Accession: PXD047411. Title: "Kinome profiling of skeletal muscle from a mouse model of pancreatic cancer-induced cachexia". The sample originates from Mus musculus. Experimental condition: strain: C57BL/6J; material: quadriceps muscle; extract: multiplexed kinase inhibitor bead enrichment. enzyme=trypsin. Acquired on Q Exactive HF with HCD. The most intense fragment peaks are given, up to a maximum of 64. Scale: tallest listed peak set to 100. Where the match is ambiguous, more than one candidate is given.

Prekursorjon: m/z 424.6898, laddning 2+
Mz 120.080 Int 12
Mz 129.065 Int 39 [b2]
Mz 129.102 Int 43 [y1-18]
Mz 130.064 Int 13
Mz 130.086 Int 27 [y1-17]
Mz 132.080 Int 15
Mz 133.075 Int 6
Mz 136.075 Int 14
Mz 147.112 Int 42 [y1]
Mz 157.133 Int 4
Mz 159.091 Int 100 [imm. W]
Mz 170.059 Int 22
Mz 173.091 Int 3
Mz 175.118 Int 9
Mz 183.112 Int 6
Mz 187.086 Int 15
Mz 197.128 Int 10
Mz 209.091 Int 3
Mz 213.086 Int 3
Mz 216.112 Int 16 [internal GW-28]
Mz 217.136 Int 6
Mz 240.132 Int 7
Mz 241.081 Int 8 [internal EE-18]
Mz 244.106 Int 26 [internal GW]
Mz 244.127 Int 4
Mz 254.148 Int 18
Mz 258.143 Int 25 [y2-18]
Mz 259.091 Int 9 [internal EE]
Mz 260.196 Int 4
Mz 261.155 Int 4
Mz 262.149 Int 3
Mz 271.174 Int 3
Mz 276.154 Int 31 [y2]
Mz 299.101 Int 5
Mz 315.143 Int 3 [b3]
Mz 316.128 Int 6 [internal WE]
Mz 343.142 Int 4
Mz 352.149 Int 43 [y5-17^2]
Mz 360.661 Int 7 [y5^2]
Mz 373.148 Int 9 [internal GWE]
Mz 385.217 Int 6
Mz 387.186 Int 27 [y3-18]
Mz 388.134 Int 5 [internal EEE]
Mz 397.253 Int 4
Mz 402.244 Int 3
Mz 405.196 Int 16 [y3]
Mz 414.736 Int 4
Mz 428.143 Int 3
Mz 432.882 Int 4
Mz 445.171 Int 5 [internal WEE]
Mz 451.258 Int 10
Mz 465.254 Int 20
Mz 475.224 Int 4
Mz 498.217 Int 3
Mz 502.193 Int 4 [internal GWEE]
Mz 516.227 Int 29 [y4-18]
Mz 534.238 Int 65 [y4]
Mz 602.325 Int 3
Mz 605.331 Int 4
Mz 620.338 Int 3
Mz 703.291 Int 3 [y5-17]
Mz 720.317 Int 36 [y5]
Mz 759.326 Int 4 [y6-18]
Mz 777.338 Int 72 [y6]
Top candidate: AGWEEEK
Est. probability: 99%
Competing matches: nothing close
Elemental formula: C37H53N9O14; Calculated mass: 847.3712 Da; Explained intensity: 73%; Taxon: Mus musculus; Precursor neutral mass: 847.365 Da